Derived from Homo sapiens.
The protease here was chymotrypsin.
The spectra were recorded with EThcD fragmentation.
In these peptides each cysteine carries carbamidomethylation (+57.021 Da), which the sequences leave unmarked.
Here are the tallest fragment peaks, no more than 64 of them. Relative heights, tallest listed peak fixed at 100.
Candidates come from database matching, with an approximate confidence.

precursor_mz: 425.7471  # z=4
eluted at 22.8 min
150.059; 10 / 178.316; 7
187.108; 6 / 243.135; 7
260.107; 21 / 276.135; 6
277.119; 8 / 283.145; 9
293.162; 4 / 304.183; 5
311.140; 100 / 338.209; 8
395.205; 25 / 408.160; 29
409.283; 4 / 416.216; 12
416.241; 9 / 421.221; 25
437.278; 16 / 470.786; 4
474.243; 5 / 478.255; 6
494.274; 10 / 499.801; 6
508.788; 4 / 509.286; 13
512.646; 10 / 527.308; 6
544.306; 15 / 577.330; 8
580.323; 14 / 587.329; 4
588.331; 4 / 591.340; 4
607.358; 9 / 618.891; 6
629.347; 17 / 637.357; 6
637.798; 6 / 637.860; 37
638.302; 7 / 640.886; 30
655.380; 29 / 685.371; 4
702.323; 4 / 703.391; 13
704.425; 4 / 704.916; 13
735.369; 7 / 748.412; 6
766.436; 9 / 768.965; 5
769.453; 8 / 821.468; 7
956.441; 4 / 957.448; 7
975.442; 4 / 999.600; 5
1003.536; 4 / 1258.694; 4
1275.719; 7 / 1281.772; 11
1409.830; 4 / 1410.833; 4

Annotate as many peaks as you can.
499.80 [z8++] | 640.89 [z11++ +KPG] | 704.92 [z12++ +Q] | 276.14 [b2 +FQ] | 629.35 [b5 +QKP] | 293.16 [c2 +FQ] | 421.22 [c3 +Q] | 703.39 [c6 +KPG] | 577.33 [c10++] | 655.38 [c11++ +R] | 512.65 [c13+++ +LI] | 999.60 [z8+H] | 1281.77 [z11+H] | 1409.83 [z12+H] | 637.86 [b11-H2O++] | 1410.83 [z12+H M+1]

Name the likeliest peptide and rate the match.
1) FQQKPGQPPKRLIY, probability 0.99

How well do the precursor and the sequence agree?
The theoretical value, m/z 425.7465, yields a relative error of +1.4 ppm.

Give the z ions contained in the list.
z8, z11 and z12.